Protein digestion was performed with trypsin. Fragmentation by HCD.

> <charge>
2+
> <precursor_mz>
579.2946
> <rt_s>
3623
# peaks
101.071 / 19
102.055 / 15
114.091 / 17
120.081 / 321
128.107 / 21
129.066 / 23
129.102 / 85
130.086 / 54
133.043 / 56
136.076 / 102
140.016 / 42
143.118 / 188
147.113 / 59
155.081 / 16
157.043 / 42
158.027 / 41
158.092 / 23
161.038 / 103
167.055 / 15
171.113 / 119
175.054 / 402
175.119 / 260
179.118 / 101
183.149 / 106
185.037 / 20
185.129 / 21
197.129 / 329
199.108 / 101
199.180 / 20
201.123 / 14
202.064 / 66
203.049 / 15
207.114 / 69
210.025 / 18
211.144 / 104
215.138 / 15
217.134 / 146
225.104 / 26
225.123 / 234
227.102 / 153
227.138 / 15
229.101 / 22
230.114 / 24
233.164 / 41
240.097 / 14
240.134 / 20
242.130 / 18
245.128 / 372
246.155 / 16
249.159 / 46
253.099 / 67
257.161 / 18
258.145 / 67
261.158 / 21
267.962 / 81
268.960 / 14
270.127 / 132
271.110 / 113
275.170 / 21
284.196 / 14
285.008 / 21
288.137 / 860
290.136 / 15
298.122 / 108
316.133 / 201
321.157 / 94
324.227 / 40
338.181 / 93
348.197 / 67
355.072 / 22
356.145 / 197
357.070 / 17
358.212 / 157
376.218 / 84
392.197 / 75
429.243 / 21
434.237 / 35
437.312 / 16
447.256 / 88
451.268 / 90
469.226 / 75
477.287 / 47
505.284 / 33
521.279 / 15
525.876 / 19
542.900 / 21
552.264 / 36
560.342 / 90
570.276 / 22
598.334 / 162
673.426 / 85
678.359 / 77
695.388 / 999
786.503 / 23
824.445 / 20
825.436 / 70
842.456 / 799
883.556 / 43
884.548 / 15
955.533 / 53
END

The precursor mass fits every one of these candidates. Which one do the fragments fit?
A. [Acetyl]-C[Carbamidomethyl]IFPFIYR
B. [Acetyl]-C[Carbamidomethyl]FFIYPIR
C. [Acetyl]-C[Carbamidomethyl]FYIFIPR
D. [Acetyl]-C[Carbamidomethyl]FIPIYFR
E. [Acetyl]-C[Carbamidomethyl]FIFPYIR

A ([Acetyl]-C[Carbamidomethyl]IFPFIYR). Matched b and y ions: 10 for A, 3 for B, 3 for C, 6 for D and 6 for E.

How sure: secure
Fragment matches: 695.388: y5, 288.137: a2, 842.456: y6, 175.054: a1, 245.128: internal-FP, 120.081: imm F, 175.119: y1, 316.133: b2, 598.334: y4, 358.212: internal-IFP, 217.134: internal-FP-CO, 298.122: b2-H2O, 136.076: imm Y, 321.157: y2-NH3, 338.181: y2, 451.268: y3, 678.359: y5-NH3, 392.197: internal-FPF, 825.436: y6-NH3, 348.197: y5^2, 133.043: imm C(cam), 955.533: y7, 233.164: internal-IF-CO, 434.237: y3-NH3, 505.284: internal-IFPF, 158.092: y1-NH3, 261.158: internal-IF, 203.049: b1, 521.279: internal-PFIY